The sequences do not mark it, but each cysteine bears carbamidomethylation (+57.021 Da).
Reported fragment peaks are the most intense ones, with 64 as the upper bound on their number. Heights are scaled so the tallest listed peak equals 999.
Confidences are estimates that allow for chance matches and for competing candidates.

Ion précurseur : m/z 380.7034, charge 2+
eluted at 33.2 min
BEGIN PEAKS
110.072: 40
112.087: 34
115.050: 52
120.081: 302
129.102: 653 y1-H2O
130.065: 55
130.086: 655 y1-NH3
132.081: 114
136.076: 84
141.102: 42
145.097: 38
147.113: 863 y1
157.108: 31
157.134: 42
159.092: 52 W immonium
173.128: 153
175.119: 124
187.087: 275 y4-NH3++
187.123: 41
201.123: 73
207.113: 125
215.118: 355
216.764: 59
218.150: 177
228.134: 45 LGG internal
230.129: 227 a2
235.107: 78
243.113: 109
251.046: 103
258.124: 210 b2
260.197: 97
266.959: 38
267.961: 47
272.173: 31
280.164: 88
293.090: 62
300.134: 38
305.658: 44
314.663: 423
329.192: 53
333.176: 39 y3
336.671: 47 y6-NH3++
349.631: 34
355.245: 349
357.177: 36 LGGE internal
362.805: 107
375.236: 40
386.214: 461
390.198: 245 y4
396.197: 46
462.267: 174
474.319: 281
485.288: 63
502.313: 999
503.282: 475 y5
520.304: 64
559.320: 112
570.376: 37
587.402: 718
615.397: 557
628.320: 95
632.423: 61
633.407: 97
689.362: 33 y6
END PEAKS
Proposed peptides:
#1 AWLGGEK: very high, 99%
Chemical formula: C35H53N9O10
Calculated monoisotopic mass: 759.3915 Da
Precursor error: +0.9 ppm
Intensity explained: 34%
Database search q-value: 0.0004
Order not fixed by the main ion series: G5-E6

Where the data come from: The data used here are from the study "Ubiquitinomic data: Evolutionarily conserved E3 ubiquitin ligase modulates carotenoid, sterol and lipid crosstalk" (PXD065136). Biological source: Phaffia rhodozyma. The sample: strain: CBS 6938; genotype: wild type; material: cells; time: 12 h culture; extract: K-ε-GG ubiquitin remnant peptide enrichment. Enzymatic digestion was performed using trypsin. Spectra were recorded on Q Exactive HF-X using HCD fragmentation.